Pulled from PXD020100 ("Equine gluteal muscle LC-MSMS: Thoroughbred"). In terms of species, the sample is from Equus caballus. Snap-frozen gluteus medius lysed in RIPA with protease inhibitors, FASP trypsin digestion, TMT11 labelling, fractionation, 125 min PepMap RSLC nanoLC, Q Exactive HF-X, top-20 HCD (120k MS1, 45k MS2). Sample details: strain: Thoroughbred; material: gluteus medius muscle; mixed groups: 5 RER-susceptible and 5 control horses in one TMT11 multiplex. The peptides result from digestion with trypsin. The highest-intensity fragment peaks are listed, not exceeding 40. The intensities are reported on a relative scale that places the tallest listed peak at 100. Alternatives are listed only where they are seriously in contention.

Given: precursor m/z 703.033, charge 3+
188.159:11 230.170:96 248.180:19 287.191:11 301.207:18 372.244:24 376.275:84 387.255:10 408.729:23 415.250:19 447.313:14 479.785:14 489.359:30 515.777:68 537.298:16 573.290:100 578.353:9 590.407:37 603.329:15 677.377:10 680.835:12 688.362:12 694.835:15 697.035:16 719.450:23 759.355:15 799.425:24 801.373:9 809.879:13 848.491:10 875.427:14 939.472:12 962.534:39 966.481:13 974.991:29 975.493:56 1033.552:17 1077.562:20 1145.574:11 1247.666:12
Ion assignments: 376.28 is y1 +K(tmt) | 489.36 is y2 +I | 590.41 is y3 +T | 719.45 is y4 +E | 848.49 is y5 +E | 962.53 is y6 +N | 1077.56 is y7 +D | 287.19 is b1 +(tmt)-G | 415.25 is b2 +Q | 603.33 is b4 +TS | 408.73 is b6^2 +GR | 515.78 is b8^2 +VD | 1145.57 is b9 +D | 573.29 is b9^2 | 694.84 is b11^2 +NE | 759.36 is b12^2 +E | 809.88 is b13^2 +T | 799.43 is b6-NH3 | 387.26 is a2 | 697.04 is precursor-H2O^3 | 230.17 is tag ion
Match: (tmt)-GQTSGRVDDNEETIK(tmt) (near certain, 99%)
Molecular formula: C81[13C]8H149N23[15N]2O33 | Share of listed intensity explained: 68% | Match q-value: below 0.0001 | Order taken from the database: T3-S4, G5-R6, V7-D8